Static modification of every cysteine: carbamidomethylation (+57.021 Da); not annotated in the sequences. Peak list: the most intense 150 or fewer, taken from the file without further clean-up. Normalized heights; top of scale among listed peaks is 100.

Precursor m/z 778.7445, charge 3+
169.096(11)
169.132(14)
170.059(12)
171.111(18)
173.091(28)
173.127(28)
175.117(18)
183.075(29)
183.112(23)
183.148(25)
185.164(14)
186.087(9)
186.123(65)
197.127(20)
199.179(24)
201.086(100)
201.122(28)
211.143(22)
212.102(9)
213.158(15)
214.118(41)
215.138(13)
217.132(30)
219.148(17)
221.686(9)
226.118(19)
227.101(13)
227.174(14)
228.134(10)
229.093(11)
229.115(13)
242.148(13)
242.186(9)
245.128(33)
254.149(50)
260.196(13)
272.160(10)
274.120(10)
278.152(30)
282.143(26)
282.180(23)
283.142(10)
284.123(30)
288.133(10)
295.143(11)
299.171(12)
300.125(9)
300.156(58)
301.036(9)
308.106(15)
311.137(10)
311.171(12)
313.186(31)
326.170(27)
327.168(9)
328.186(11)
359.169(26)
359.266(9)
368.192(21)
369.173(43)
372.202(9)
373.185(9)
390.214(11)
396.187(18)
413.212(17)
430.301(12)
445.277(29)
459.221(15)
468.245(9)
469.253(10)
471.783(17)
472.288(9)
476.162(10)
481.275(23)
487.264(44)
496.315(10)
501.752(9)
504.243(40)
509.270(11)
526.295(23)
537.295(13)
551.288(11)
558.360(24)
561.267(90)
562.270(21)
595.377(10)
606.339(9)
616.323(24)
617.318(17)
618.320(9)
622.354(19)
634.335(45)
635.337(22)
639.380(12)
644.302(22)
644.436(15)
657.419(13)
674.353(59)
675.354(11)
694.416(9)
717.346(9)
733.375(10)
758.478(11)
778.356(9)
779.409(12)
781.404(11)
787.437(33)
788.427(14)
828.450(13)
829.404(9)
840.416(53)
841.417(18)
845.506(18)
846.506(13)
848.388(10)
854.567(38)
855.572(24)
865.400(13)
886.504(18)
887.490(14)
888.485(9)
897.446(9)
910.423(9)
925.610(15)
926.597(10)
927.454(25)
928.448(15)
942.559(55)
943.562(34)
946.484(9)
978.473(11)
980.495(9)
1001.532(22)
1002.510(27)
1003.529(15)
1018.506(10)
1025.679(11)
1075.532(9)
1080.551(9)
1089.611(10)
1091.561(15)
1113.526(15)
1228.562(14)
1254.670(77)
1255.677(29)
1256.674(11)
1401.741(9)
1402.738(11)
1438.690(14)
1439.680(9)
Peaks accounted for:
y2 +MK: 278.152
y4 +PE: 504.243
y5 +G: 561.267
y6 +L: 674.353
y7 +L: 787.437
y8 +V: 886.504
y9 +D: 1001.532
y12 +PGV: 1254.670
y13 +F: 1401.741
b2 +EA: 201.086
b3 +V: 300.156
b9: 1080.551
b16^2: 887.490
b2-18: 183.075
b3-18: 282.143
a2: 173.091
a3: 272.160
internal-PGV: 254.149
internal-GPE: 284.123
internal-DVL: 328.186
internal-PFN: 359.169
internal-PGVD: 369.173
internal-FNK: 390.214
internal-PGVDV: 468.245
internal-PFNK: 487.264
internal-PFNKF: 634.335
y5 13C: 562.270
internal-PFNKF 13C: 635.337
y6 13C: 675.354
y12 13C: 1255.677
y12 13C2: 1256.674
y13 13C: 1402.738
Putative peptide: EAVFPFNKFPGVDVLLGPEMK
Posterior probability: 0.99
Chemical formula: C111H168N24O29S
Bonds covered: 11 of 20
Protein match: Carbamoyl phosphate synthase large chain (carB, A0A0K2GFT3)
Taxon: Nitrospira moscoviensis
Measured neutral mass: 2333.212 Da
Order taken from the database: E1-A2, F4-K8, P10-V12, P18-E19, M20-K21
Likely co-fragmented peptide: VTVEYSGEVAGLTVAPLTIAVLK (3+), giving b2 201.122, y2 260.196, y3 359.266, y4 430.301, y6 644.436, y8 854.567, y9 925.610

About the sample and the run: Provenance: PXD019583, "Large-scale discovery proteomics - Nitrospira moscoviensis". This one is from Nitrospira moscoviensis. Cleavage enzyme: trypsin. Analysis was carried out on Q Exactive.